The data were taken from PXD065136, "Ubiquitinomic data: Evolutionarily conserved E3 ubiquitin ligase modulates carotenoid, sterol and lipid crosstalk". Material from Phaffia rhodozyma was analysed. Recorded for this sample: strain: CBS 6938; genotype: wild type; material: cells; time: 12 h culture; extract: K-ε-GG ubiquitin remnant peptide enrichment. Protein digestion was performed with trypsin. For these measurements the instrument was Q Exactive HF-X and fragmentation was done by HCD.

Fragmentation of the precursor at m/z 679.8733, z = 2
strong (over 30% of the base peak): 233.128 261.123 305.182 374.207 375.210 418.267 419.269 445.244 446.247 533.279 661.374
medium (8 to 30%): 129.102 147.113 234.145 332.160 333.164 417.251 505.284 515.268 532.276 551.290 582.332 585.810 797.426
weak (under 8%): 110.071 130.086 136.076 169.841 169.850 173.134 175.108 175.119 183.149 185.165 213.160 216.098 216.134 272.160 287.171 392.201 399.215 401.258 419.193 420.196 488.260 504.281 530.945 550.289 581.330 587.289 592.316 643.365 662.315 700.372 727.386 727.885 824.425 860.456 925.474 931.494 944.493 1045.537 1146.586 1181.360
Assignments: 175.119 -> y1+ | 860.456 -> y6+ | 931.494 -> y7+ | 1045.537 -> y8+ | 1146.586 -> y9+ | 213.160 -> b2+ | 185.165 -> a2+
Top candidate: VITNASNELK(+114.04)R
Reliability: highly likely
Next best: none close
PTMs: a diglycine remnant of ubiquitin on K10
Monoisotopic mass: 1357.7314 Da
Mass error: +0.5 ppm
Explained intensity: 4%
Cleavages seen: 5 of 10
From protein: von Willebrand factor, type A (A0A0F7SXH3)
Residues: 351-361
Species: Phaffia rhodozyma
Order not shown by the fragments: V1-I2, S6-K10
Looks chimeric with: TTNSHNSHSQFPLSNNPR, charge 3, m/z 679.99; its peaks: 587.289 -> y5+ | 700.372 -> y6+ | 797.426 -> y7+ | 944.493 -> y8+